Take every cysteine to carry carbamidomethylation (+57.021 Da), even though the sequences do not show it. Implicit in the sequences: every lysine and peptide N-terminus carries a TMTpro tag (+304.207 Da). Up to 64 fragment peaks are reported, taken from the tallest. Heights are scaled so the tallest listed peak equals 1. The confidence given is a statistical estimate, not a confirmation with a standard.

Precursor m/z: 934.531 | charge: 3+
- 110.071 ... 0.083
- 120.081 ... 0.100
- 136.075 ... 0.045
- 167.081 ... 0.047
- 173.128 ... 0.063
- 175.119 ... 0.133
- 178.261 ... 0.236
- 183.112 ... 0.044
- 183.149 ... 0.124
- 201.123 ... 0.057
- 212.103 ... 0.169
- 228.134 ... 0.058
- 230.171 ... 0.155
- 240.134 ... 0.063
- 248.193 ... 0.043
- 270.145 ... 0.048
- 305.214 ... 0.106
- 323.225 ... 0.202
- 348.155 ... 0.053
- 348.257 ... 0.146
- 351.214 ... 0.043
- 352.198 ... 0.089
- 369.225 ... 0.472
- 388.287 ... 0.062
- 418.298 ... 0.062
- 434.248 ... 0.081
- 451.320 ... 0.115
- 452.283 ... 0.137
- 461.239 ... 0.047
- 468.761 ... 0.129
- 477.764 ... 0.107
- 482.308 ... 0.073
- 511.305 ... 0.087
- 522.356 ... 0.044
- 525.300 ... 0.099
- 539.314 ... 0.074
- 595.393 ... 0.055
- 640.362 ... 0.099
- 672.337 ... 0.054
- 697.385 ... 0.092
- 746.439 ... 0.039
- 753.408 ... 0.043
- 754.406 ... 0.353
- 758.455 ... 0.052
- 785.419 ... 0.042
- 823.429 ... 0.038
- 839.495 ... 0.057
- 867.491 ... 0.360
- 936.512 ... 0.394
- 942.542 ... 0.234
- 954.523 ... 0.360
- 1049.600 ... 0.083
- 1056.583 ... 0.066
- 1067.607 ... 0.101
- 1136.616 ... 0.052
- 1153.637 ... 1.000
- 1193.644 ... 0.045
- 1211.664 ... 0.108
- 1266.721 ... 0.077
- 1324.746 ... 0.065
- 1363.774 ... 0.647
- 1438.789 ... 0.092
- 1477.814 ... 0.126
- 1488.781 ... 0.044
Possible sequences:
1) FSTGGLSISGLNPLPNPSYLLPPR (0.90)
Explained intensity: 74%; Cleavages seen: 20 of 23; Protein's organism: Mus musculus; Measured neutral mass: 2800.571 Da; Stretches of unproven order: S9-G10, P17-S18
Peak assignments: 120.081 is F immonium | 136.075 is Y immonium | 173.128 is internal LS-CO | 175.119 is y(1) | 183.112 is internal LS-H2O | 201.123 is internal LS | 212.103 is internal NP | 228.134 is internal LN | 305.214 is tag ion | 348.155 is internal PSY | 351.214 is y(3)-H2O | 352.198 is y(3)-NH3 | 369.225 is y(3) | 452.283 is b(1) | 461.239 is internal PSYL | 482.308 is y(4) | 539.314 is b(2) | 595.393 is y(5) | 640.362 is b(3) | 672.337 is internal PNPSYL | 697.385 is b(4) | 754.406 is b(5) | 758.455 is y(6) | 839.495 is a(6) | 867.491 is b(6) | 936.512 is b(7)-H2O | 942.542 is y(8) | 954.523 is b(7) | 1049.600 is b(8)-H2O | 1056.583 is y(9) | 1067.607 is b(8) | 1153.637 is y(10) | 1193.644 is b(10)-H2O | 1211.664 is b(10) | 1266.721 is y(11) | 1324.746 is b(11) | 1363.774 is y(12) | 1438.789 is b(12) | 1477.814 is y(13)

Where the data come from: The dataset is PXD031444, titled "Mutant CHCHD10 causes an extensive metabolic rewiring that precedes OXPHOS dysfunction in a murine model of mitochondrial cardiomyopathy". The biological material was derived from Mus musculus. Conditions of this sample: material: heart. The enzyme used for digestion was trypsin. Instrument: Orbitrap Fusion Lumos (fragmentation by HCD).